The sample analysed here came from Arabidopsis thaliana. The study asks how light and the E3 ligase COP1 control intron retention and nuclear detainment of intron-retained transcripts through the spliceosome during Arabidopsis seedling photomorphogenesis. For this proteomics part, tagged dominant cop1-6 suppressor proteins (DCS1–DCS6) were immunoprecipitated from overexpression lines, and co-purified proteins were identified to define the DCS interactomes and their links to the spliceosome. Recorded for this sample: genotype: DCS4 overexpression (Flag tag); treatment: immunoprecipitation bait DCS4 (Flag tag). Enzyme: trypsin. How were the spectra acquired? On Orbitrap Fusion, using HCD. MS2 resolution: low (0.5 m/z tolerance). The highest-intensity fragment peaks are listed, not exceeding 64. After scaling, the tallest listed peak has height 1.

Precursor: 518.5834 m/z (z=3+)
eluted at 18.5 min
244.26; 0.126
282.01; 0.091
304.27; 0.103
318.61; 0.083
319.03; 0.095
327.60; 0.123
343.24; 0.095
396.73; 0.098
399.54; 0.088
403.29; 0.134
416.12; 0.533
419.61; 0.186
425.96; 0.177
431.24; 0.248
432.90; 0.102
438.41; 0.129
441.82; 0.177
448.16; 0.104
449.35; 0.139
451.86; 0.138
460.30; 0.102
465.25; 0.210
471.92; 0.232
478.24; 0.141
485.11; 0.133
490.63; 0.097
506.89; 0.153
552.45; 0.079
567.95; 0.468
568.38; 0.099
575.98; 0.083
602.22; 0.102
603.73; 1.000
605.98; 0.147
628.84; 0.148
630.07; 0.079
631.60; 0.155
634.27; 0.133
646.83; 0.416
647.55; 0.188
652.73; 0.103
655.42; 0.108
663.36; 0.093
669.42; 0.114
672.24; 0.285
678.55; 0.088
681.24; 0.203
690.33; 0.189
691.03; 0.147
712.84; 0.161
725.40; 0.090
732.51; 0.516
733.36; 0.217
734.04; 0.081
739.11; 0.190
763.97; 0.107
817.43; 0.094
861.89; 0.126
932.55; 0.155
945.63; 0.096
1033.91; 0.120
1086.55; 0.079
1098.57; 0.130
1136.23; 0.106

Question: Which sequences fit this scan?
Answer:
#1 SSSSATTAETSKPSGR - very high, 99%

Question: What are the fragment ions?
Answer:
y12^2+ 603.73
y4 416.12
y7 732.51
y11^2+ 567.95
y13^2+ 646.83
y8^2+ 431.24
y7 M+1 733.36
y14^2+ or b15^2+ 690.33
y9 932.55
y6 631.60
b3-18 244.26
y15^2+ 734.04

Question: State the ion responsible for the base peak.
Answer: m/z 603.73 corresponds to y12^2+, i.e. the last 12 residues (ATTAETSKPSGR), charge 2+.

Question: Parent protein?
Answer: Lysine--tRNA ligase, chloroplastic/mitochondrial (OVA5, Q9LJE2), residues 52 to 67; it is shared, with other genes numbering 1.

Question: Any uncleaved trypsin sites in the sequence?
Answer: None were missed.